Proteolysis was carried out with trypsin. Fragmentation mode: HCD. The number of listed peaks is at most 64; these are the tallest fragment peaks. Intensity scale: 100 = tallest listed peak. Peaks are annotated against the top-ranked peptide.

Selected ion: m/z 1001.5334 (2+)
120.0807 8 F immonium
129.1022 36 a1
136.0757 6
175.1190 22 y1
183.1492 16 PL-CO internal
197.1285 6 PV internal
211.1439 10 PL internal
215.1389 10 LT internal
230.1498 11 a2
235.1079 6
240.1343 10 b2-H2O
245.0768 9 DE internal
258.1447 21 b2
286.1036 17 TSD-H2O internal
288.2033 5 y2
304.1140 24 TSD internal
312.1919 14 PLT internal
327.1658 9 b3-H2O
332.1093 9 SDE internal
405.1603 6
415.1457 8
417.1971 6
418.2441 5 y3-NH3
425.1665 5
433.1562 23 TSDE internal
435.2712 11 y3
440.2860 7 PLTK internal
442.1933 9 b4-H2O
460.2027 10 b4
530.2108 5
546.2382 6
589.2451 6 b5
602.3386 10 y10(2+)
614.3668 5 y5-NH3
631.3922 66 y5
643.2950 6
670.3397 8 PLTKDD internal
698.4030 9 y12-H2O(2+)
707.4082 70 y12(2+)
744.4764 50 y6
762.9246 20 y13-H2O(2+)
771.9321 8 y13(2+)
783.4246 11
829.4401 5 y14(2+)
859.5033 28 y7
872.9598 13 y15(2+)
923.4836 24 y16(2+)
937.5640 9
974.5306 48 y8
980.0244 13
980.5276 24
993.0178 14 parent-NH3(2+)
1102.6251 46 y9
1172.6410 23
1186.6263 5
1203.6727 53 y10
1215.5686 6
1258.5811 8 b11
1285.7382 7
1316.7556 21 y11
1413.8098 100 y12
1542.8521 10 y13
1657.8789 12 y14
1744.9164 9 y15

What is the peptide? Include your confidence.
#1 (+43.01)-ITSDEPLTKDDIPVFLR (very high)

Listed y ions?
y1, y2, y3, y5, y6, y7, y8, y9, y10, y11, y12, y13, y14, y15 and y16.

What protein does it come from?
Ataxin-10 (ATXN10, Q9UBB4), residues 254 to 270.

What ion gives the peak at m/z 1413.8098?
mz=1413.8098; ion=y12; description=the last 12 residues (PLTKDDIPVFLR), charge 1+